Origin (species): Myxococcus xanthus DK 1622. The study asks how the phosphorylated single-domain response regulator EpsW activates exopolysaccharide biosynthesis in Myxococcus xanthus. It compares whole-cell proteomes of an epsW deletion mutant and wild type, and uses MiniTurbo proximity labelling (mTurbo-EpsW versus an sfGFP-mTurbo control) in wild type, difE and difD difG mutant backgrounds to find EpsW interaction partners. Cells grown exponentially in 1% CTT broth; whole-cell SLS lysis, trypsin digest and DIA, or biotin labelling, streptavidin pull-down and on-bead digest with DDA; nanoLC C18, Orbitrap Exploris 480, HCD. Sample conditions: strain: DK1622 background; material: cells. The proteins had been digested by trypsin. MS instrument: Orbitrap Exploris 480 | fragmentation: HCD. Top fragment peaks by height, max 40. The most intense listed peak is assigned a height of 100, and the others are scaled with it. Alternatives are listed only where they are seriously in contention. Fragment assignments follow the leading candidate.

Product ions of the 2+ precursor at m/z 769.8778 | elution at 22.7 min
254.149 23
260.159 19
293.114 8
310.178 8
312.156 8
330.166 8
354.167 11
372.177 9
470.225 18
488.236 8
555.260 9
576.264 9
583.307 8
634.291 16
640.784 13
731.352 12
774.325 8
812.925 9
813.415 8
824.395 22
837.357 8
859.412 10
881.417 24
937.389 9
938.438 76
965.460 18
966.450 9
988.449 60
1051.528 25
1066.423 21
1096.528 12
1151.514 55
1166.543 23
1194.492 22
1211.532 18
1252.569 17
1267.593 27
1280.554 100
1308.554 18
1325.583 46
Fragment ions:
| m/z | ion |
|---|---|
| 254.15 | b3-H2O |
| 310.18 | y2 |
| 312.16 | internal ITD-H2O |
| 330.17 | internal ITD |
| 470.23 | b5-H2O |
| 488.24 | b5 |
| 555.26 | y4 |
| 583.31 | b6-H2O |
| 634.29 | y12++ |
| 824.40 | y7 |
| 881.42 | y8 |
| 938.44 | y9 |
| 1051.53 | y10 |
| 1166.54 | y11 |
| 1267.59 | y12 |
Best hit: GTITDLGGPTANMYK
Assignment confidence: 0.99
Close rivals: none in contention
Mods: none
Chemical formula: C66H107N17O23S
Monoisotopic mass: 1537.7446 Da
Intensity explained: 36%
Cleavages seen: 8 of 14
From protein: Radical SAM domain protein (MXAN_5510, Q1D120)
Residues: 375-389
Protein's organism: Myxococcus xanthus
Measured neutral mass: 1537.741 Da
Residues whose order the peaks leave open: G1-I3, P9-A11, N12-M13, Y14-K15